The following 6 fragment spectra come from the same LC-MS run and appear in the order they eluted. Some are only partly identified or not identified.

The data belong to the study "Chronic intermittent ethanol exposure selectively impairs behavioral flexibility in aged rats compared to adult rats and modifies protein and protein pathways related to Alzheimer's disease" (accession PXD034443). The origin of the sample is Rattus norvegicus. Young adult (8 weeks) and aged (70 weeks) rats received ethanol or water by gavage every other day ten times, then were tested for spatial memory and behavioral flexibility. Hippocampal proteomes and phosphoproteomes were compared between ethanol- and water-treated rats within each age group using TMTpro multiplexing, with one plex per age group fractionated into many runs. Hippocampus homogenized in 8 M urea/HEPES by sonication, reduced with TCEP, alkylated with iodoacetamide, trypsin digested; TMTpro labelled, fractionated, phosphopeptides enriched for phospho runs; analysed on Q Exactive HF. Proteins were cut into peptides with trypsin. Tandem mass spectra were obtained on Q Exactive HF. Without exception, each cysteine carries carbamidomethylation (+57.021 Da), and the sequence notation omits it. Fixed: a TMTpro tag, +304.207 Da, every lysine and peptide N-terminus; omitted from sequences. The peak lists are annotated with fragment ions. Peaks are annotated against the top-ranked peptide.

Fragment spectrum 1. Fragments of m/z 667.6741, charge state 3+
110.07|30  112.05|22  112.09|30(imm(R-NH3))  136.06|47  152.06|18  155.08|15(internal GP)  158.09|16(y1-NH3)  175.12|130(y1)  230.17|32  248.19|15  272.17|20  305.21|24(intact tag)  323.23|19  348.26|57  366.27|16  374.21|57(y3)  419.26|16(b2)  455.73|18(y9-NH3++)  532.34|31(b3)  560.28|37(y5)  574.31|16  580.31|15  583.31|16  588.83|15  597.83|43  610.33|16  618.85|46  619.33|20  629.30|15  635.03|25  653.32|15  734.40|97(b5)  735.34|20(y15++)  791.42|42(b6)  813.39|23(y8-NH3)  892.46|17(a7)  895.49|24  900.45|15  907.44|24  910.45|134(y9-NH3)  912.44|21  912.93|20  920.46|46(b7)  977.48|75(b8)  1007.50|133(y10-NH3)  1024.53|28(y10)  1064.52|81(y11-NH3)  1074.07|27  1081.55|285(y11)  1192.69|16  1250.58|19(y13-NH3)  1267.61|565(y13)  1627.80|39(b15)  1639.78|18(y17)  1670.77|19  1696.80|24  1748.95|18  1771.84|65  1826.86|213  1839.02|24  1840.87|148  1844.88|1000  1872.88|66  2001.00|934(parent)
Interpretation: GGLSDGEGPPGGRGEAQR 0.99
Modified residues: only the fixed ones
Intensity explained: 57%
Stretches of unproven order: S4-D5, P9-R13, G14-E15, A16-Q17

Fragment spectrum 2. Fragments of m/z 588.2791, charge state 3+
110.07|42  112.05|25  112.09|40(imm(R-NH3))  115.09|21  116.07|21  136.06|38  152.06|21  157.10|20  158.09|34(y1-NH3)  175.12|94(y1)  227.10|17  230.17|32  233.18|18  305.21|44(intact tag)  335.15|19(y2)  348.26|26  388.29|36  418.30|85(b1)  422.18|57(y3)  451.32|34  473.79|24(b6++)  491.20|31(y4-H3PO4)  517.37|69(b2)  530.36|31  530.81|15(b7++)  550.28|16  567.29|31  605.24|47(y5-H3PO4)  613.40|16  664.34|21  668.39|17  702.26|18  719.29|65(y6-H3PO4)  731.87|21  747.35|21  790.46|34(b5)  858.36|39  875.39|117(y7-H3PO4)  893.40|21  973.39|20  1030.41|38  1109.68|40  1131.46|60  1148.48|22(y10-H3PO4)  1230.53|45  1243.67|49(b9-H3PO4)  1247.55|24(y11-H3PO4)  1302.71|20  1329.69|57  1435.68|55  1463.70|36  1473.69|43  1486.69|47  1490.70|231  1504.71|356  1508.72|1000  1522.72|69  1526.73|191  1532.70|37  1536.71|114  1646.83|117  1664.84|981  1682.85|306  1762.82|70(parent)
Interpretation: LVTGDRNNS[+79.9663]SCR 0.90
Modified residues: phosphorylation on S9
Intensity explained: 17%
Stretches of unproven order: T3-D5, N8-S9

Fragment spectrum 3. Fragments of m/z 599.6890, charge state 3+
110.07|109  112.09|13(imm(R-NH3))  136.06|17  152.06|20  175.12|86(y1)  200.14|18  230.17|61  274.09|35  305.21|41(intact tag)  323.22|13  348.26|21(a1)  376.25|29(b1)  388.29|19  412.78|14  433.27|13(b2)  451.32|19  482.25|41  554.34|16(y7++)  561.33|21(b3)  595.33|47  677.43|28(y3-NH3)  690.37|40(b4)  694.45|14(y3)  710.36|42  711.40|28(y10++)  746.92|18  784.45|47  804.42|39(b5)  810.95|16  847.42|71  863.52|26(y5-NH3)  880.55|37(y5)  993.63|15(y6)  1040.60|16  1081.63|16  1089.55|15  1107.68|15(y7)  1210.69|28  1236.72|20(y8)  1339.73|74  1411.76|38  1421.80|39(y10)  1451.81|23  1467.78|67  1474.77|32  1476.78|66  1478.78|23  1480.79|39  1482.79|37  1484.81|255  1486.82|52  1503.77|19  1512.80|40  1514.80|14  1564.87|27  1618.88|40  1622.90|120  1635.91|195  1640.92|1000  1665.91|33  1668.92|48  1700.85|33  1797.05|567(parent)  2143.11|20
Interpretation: AGQENISVSKR 0.90
Modified residues: only the fixed ones
Intensity explained: 27%
Stretches of unproven order: S7-V8, S9-K10

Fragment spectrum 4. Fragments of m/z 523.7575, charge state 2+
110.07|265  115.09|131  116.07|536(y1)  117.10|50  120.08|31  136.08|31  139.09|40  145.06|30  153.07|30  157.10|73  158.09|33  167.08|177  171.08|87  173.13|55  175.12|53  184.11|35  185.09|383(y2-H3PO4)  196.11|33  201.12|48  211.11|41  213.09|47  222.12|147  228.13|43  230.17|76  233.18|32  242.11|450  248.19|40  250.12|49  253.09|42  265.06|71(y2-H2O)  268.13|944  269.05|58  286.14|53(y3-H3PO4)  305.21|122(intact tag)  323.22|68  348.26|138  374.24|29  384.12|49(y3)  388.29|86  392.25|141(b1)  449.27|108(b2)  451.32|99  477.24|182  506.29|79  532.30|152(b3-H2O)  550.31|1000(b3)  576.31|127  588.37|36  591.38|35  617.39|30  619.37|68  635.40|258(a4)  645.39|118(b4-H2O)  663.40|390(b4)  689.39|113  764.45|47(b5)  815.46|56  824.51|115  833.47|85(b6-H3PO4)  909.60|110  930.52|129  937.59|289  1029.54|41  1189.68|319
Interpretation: SGTITS[+79.9663]P 0.99
Modified residues: phosphorylation on S6
Intensity explained: 40%
Stretches of unproven order: none

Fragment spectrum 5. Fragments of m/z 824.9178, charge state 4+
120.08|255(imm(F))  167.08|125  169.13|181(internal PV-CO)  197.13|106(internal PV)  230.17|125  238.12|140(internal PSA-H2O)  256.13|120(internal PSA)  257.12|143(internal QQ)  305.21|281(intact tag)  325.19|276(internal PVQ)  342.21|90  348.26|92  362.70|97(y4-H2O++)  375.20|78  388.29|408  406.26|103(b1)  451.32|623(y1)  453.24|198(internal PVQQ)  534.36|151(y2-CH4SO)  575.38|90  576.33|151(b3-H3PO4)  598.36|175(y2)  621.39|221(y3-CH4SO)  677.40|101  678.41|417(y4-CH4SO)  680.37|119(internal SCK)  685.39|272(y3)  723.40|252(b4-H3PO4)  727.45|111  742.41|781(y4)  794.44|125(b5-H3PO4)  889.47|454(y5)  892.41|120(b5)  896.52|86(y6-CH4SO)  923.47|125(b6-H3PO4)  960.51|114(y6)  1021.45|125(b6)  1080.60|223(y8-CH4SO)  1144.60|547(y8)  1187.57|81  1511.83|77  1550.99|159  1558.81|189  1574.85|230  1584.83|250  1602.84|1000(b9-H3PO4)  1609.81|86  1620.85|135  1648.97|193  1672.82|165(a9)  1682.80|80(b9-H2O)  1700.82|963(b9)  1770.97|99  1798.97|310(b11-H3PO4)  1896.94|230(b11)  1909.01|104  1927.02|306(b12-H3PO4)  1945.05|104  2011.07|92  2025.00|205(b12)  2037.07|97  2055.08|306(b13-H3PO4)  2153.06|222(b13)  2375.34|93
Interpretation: TTS[+79.9663]FAESCKPVQQPSAFGSM[+15.9949]K 0.60; else TT[+79.9663]SFAESCKPVQQPSAFGSM[+15.9949]K 0.35
Positional isomers that this scan does not fully resolve.

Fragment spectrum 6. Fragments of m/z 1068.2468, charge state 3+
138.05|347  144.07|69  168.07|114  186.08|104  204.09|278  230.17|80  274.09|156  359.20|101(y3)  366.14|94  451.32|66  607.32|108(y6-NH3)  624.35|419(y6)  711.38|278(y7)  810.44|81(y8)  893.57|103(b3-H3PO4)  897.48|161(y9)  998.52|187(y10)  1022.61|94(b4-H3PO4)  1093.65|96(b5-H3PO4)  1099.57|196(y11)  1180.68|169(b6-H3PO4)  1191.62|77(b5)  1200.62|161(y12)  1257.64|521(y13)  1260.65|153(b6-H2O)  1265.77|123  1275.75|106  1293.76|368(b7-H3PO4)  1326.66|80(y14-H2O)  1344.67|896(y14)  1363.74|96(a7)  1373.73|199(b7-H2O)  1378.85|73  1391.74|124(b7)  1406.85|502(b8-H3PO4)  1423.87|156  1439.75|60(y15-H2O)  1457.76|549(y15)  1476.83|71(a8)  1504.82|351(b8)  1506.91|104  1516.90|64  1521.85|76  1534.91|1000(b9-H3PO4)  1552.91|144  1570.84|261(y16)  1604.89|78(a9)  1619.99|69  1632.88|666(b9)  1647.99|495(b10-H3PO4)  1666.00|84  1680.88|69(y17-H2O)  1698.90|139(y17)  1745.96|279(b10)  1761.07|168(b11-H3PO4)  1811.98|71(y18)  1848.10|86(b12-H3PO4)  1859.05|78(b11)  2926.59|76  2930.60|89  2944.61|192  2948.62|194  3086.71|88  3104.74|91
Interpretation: SKS[+79.9663]EASLLQLLSGTTTSVSPPAPSR 0.80; else S[+79.9663]KSEASLLQLLSGTTTSVSPPAPSR 0.15
Positional isomers that this scan does not fully resolve.